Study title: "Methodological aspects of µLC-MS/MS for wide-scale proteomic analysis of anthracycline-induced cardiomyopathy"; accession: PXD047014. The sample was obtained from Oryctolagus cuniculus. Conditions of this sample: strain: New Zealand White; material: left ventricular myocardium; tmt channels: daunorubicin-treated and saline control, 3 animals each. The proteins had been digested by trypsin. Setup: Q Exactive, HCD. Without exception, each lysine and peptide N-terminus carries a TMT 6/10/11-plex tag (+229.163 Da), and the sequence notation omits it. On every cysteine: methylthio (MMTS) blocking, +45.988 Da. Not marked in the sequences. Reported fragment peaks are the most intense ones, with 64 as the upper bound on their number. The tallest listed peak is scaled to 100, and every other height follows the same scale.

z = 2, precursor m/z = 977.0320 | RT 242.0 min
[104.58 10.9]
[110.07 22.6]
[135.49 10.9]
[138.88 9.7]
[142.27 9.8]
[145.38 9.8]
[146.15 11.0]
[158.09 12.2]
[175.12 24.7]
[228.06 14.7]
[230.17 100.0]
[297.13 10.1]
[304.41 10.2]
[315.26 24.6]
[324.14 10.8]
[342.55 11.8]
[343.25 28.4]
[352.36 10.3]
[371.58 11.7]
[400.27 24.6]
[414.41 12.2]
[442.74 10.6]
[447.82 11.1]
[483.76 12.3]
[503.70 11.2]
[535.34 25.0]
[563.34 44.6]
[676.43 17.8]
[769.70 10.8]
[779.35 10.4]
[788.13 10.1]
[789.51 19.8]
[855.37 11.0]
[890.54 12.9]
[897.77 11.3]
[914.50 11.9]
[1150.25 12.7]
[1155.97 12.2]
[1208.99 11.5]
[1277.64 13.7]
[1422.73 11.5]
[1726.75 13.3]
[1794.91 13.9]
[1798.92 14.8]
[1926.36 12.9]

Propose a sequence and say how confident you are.
LGYILTCPSNLGTGLR
Conf.: 0.99

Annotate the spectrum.
y1-NH3 (158.09) | y1 (175.12) | tag ion (230.17) | a1 (315.26) | b1 (343.25) | b2 (400.27) | a3 (535.34) | b3 (563.34) | b4 (676.43) | b5 (789.51) | b6 (890.54) | y9 (914.50) | y12 (1277.64)